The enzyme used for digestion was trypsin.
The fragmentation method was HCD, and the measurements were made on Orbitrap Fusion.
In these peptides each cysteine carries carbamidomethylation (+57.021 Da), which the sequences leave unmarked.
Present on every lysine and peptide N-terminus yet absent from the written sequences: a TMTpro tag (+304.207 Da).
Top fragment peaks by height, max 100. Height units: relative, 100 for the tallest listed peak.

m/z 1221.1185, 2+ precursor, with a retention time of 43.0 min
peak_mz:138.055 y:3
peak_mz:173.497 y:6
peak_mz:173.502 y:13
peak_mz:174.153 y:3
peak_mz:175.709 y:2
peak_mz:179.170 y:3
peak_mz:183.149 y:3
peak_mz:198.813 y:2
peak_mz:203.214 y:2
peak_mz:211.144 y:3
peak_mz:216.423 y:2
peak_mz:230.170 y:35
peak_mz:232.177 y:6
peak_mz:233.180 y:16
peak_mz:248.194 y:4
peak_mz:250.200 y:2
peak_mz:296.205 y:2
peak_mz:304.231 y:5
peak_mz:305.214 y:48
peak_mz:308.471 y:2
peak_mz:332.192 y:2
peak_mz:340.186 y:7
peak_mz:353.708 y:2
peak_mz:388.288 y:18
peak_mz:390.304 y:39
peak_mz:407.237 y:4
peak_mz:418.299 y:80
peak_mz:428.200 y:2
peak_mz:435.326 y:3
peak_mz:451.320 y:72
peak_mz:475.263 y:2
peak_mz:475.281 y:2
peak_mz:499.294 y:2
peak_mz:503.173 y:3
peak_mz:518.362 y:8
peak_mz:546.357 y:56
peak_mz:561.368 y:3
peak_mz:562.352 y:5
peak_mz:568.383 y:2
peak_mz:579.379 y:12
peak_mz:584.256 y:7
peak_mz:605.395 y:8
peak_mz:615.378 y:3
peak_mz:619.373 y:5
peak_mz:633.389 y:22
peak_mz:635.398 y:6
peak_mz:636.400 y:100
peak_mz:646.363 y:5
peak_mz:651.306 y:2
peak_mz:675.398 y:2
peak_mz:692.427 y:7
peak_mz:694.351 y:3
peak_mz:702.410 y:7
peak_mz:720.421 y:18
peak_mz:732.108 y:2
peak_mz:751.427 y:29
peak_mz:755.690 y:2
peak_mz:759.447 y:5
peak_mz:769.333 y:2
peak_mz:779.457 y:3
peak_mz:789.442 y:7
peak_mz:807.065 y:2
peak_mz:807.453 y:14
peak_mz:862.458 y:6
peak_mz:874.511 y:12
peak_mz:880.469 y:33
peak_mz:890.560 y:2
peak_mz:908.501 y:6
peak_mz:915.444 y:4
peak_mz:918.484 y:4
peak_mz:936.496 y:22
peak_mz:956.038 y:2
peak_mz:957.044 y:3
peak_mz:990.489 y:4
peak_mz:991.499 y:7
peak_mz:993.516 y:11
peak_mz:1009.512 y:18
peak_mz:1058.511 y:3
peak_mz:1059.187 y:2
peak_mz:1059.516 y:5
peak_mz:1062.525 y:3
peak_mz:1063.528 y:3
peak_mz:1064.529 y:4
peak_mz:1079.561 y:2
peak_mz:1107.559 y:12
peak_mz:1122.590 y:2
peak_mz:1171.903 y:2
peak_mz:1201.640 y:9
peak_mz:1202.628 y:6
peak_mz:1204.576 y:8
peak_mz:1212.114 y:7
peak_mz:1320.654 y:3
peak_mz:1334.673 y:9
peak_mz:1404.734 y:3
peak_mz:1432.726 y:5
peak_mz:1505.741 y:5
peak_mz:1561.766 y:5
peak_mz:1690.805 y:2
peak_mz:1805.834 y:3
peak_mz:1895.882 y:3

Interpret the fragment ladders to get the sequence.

The precursor has m/z 1221.1185 and charge 2+, which gives a neutral mass of 2440.222 Da.

From the C-terminus, the y series, with water plus one proton (19.018) as its origin:
y1 451.320: +432.302 = K(+304.21)
y2 579.379: +128.059 = Q
y3 636.400: +57.021 = G
y4 751.427: +115.027 = D
y5 880.469: +129.042 = E
y6 1009.512: +129.043 = E
y7 1122.590: +113.078 = L/I
y9 1334.673: +212.083 = perhaps D + P (order unknown)
y11 1505.741: +171.068 = perhaps G + N (order unknown)
y? 1895.882: +390.141 = an unread stretch
Taking the last y ion from MH+ leaves 545.35 = perhaps L/I + Q, after taking off the terminal +304.21 (order unknown)

b ions, from the N-terminus, starting at a proton (1.007):
b1 418.299: +417.292 = L/I with the terminal +304.21
b2 546.357: +128.058 = Q
b3 633.389: +87.032 = S
b4 720.421: +87.032 = S
b5 807.453: +87.032 = S
b6 936.496: +129.043 = E
b7 993.516: +57.020 = G
b8 1107.559: +114.043 = N
b? 1432.726: +325.167 = an unread stretch
b? 1561.766: +129.040 = E
b? 1690.805: +129.039 = E
b? 1805.834: +115.029 = D
End of the b ladder to MH+ - H2O: 617.39 = an unread stretch

Reading, N- to C-terminus: LQSSSEGN[gap 212.083]LEEDGQK (unresolved stretches are given as masses). Leu and Ile weigh the same, so both are written L.

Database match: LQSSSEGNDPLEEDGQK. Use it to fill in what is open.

The gap of 212.083 is DP, calculated 212.080.
The whole peptide comes to 2440.221 Da, against 2440.222 measured.

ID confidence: secure, 99%
Peak identities:
636.40: y3
418.30: b1
451.32: y1
546.36: b2
305.21: tag ion
390.30: a1
880.47: y5
751.43: y4
936.50: b6
633.39: b3
1009.51: y6
720.42: b4
807.45: b5
579.38: y2
1107.56: b8
993.52: b7
1201.64: y8-H2O
1334.67: y9
518.36: a2
1204.58: b9-H2O
605.40: a3
991.50: y6-H2O
702.41: b4-H2O
692.43: a4
1212.11: precursor-H2O 2+
584.26: PLEED internal
340.19: PLE internal
789.44: b5-H2O
908.50: a6
1202.63: y8-NH3
862.46: y5-H2O
1561.77: b12
1432.73: b11
1505.74: y11
562.35: y2-NH3
619.37: y3-NH3
918.48: b6-H2O
615.38: b3-H2O
183.15: PL-CO internal
779.46: a5
211.14: PL internal
1895.88: y15
561.37: y2-H2O
1805.83: b14
1404.73: a11
1122.59: y7
1690.81: b13
1079.56: a8